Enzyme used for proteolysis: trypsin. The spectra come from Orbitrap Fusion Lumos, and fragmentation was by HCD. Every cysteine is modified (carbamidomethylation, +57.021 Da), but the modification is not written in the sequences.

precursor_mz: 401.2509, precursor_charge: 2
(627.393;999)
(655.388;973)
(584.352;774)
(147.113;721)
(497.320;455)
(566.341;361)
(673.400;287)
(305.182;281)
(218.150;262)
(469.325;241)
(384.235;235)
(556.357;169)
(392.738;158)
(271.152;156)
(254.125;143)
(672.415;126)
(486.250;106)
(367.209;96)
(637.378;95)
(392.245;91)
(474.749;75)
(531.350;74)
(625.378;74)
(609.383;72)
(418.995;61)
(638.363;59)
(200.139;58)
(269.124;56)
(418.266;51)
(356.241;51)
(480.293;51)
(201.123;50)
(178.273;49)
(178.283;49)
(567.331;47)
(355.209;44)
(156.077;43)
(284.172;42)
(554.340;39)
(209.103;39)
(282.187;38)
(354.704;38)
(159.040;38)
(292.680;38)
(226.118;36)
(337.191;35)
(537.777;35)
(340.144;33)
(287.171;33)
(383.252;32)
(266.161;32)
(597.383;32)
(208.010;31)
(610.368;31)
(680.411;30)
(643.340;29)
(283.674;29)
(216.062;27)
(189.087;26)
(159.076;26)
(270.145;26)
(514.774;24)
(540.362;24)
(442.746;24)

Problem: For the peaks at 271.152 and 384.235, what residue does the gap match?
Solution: The peaks are 113.083 apart, matching leucine or isoleucine (L/I) with residue mass 113.084.

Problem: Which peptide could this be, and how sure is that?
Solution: NRLISAK (0.98)

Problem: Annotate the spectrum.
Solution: 147.11 is y1 | 159.08 is SA internal | 200.14 is y2-H2O | 201.12 is y2-NH3 | 218.15 is y2 | 254.13 is b2-NH3 | 271.15 is b2 | 283.67 is b5-H2O²⁺ | 287.17 is y3-H2O | 292.68 is b5²⁺ | 305.18 is y3 | 356.24 is a3 | 367.21 is b3-NH3 | 384.24 is b3 | 392.25 is p-H2O²⁺ | 392.74 is p-NH3²⁺ | 418.27 is y4 | 469.33 is a4 | 480.29 is b4-NH3 | 497.32 is b4 | 531.35 is y5 | 556.36 is a5 | 566.34 is b5-H2O | 584.35 is b5 | 627.39 is a6 | 637.38 is b6-H2O | 638.36 is b6-NH3 | 655.39 is b6

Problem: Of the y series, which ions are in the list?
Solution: y1, y2, y3, y4 and y5.

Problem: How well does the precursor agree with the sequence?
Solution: Error in ppm: +0.5 (calculated m/z 401.2507).

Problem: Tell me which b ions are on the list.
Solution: b2, b3, b4, b5 and b6.

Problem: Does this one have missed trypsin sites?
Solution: 1 altogether: after R2.